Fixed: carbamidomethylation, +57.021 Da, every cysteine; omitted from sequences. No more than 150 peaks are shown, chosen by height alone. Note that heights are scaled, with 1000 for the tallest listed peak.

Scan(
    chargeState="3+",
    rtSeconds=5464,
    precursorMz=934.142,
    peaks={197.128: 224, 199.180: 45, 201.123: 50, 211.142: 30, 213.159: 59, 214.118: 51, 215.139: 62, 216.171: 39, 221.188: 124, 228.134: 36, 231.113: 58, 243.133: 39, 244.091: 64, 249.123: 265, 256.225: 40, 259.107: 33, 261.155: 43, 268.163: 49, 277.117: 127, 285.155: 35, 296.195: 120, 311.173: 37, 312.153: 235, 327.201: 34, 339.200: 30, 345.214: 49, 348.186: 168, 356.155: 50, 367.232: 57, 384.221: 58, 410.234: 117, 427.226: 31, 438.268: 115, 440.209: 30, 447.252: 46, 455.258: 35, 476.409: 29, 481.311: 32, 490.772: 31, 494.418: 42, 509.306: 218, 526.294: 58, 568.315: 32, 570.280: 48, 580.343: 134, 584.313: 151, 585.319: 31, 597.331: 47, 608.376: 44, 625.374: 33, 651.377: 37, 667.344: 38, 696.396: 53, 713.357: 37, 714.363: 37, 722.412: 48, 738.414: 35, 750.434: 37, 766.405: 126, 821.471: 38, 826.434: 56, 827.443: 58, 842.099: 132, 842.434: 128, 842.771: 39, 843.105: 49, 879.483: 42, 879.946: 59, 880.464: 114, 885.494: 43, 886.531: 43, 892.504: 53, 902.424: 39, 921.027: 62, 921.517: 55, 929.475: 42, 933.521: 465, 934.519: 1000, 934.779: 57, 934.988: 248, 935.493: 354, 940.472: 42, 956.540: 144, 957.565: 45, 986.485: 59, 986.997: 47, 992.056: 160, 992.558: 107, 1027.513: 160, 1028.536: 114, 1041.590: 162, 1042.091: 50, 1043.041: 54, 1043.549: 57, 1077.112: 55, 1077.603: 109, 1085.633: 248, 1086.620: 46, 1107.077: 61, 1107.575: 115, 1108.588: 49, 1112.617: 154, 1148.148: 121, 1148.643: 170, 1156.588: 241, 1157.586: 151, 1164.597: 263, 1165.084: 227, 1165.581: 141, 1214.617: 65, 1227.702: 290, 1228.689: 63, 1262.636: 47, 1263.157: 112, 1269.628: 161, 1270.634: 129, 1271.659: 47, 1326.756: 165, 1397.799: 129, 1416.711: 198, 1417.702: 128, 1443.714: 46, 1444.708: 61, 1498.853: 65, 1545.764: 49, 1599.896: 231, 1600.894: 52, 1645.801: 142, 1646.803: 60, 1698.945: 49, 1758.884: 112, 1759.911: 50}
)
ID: EFPVDGALNVLTQFLESNLEHVSNK 99%
Mods: none | Share of listed intensity explained: 27% | Cleavages seen: 18 of 24 | Stretches of unproven order: E1-F2, P3-V4, G6-A7, T12-Q13, L15-E16, N24-K25
What each peak is:
- DGA internal, 244.091
- a2, 249.123
- b2-H2O, 259.107
- y2, 261.155
- b2, 277.117
- PVD internal, 312.153
- LNV internal, 327.201
- y3, 348.186
- b3-H2O, 356.155
- PVDGA internal, 440.209
- y4, 447.252
- y10-NH3++, 570.280
- y5, 584.313
- y5 isotope, 585.319
- y6, 713.357
- y7, 826.434
- y7 isotope, 827.443
- y23+++, 842.099
- y23+++ isotope, 842.434
- y23+++ 2nd isotope, 842.771
- y23+++ 3rd isotope, 843.105
- y15++, 879.946
- y16++, 929.475
- y8, 940.472
- y17++, 986.485
- y9, 1027.513
- y18++, 1043.041
- y18++ isotope, 1043.549
- y20++, 1107.077
- y20++ isotope, 1107.575
- y21++, 1164.597
- y23++, 1262.636
- y11, 1269.628
- y11 isotope, 1270.634
- y12, 1416.711
- y14, 1645.801
- y14 isotope, 1646.803
- y15, 1758.884

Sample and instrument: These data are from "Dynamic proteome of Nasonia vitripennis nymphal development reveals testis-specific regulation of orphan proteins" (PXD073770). Sampled organism(s): Nasonia vitripennis. Cleaved with trypsin. Acquisition instrument: Q Exactive HF.